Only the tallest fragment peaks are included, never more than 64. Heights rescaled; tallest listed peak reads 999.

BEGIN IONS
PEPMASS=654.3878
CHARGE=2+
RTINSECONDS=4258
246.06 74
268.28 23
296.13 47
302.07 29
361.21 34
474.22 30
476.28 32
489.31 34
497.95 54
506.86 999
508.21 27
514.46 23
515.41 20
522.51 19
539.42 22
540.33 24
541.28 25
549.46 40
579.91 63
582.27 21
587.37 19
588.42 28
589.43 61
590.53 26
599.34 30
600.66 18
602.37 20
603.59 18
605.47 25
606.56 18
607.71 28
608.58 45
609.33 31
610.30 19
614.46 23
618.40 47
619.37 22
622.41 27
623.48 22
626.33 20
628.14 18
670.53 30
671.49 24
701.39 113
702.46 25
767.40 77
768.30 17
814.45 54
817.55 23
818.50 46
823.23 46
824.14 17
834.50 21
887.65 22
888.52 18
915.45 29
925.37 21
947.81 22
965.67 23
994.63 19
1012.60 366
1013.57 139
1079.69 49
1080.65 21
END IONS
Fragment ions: 246.06 y2 +AR | 361.21 y3 +D | 474.22 y4 +L | 587.37 y5 +I | 701.39 y6 +N | 814.45 y7 +I | 915.45 y8 +T | 1012.60 y9 +P | 506.86 y9^2+ | 296.13 b3 +(+26)-VGI | 834.50 b8 | 476.28 b5-H2O | 589.43 b6-H2O | 817.55 b8-NH3 | 590.53 b6-H2O 13C | 702.46 y6 13C | 1013.57 y9 13C
Matches:
1. (+26)-VGIPTINILDAR, probability 0.85
Modifications: an acetaldehyde adduct on the N-terminus
Explained intensity: 61%
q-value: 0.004
Order not shown by the fragments: V1-I3, A11-R12

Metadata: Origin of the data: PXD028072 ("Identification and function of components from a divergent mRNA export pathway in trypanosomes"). The material is from Trypanosoma cruzi Dm28c. Sample details: strain: Dm28c; genotype: wild type. The protease used was trypsin. Instrument used: LTQ Orbitrap XL ETD. Fragment m/z values are accurate only to about 0.5.